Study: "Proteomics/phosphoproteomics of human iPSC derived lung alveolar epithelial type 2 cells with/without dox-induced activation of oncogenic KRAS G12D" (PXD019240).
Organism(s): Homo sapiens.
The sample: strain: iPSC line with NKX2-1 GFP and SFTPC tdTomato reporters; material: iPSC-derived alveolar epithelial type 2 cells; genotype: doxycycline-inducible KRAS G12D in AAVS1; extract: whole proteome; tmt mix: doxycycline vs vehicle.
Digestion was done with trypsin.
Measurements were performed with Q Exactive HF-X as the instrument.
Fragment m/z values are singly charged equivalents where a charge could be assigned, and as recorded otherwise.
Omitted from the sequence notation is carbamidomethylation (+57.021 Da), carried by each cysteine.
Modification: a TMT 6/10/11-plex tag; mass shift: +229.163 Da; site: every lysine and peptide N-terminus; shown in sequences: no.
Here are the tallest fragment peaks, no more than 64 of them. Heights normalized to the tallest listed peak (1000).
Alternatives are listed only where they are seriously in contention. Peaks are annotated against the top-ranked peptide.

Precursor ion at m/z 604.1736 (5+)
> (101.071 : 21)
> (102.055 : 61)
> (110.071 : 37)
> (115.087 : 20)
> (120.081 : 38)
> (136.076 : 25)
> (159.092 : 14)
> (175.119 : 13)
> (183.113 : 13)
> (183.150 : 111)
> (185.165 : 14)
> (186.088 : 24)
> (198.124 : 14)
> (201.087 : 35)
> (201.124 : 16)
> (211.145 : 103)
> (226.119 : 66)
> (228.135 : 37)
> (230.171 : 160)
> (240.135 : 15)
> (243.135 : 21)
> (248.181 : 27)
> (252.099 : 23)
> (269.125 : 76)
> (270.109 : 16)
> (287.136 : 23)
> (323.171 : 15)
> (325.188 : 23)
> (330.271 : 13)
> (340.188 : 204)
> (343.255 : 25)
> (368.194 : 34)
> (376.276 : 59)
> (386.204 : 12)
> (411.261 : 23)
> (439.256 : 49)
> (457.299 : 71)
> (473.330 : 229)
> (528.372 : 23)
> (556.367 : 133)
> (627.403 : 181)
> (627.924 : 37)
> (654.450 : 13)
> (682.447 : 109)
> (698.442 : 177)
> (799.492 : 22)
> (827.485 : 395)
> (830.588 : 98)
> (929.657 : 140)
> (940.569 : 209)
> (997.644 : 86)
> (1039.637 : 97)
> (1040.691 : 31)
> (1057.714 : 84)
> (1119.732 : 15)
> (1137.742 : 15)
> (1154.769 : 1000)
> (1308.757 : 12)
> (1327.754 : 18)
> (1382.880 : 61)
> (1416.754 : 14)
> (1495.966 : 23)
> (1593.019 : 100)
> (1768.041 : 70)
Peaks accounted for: Imm-Q 101.071, Imm-E 102.055, internal-TV-H2O 183.113, internal-PL-CO 183.150, internal-QG 186.088, internal-PQ-CO 198.124, internal-AE 201.087, internal-TV 201.124, internal-PL 211.145, internal-PQ 226.119, internal-VQ 228.135, intact tag 230.171, internal-EL 243.135, internal-QGT-H2O 269.125, internal-QGT 287.136, internal-VPQ 325.188, internal-PLE 340.188, b1 343.255, y1 376.276, internal-VQGT 386.204, internal-TVPL 411.261, internal-VPLE 439.256, b2 457.299, y2 473.330, a3 528.372, b3 556.367, b4 627.403, internal-PQVK 682.447, b5 698.442, a6 799.492, b6 827.485, y3 830.588, y4 929.657, b7 940.569, b8 1039.637, y5-NH3 1040.691, y5 1057.714, y6-NH3 1137.742, y6 1154.769, y8 1382.880, y9 1495.966, y10 1593.019
Candidate sequences:
#1 LNVAAELVQGTVPLEVPQVKPK, almost certain, 99%
Mods: only the fixed ones; Mass error: +0.4 ppm; Explained intensity: 88%; Cleavages seen: 17 of 21; Protein: Cell death regulator Aven (AVEN, Q9NQS1); Protein positions: 196-217; Taxon: Homo sapiens; Precursor neutral mass: 3015.832 Da; Stretches of unproven order: Q9-V12, E15-V16